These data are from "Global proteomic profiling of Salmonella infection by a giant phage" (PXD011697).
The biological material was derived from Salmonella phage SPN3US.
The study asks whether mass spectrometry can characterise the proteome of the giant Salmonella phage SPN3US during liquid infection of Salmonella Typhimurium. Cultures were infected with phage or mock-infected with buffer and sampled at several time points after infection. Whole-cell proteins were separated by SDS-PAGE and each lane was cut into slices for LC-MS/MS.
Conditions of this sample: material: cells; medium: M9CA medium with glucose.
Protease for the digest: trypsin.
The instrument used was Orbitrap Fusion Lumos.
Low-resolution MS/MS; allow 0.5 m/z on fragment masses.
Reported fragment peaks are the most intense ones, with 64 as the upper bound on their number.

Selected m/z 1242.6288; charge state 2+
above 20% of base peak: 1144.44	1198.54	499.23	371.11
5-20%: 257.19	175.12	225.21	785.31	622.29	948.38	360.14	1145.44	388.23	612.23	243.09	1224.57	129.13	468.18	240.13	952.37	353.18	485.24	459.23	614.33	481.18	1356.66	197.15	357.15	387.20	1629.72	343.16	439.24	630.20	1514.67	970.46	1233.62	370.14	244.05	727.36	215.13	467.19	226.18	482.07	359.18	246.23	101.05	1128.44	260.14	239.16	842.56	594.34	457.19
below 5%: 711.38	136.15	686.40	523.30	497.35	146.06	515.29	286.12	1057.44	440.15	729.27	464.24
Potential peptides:
#1 [Acetyl]-AEQQLDKDSAIVPVYYYVNAR (0.85)
Mods: acetylation on the N-terminus; Error: +3.9 ppm; Bonds covered: 17 of 20; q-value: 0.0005; Residues the ladder does not order: A1-E2, I11-V12, P13-V14
Fragment matches:
imm(Y) 136.15
y1 175.12
a2 215.13
b2 243.09
y2 246.23
b3-H2O 353.18
y3 360.14
b3 371.11
y4 459.23
b4-H2O 481.18
b4 499.23
b5-H2O 594.34
b5 612.23
y5 622.29
b6 727.36
y6 785.31
y7 948.38
b8-H2O 952.37
b8 970.46
b9 1057.44
b10 1128.44
y9 1144.44
y9 isotope 1145.44
b11-NH3 1224.57
p-H2O++ 1233.62
y11 1356.66
y13 1514.67
y14 1629.72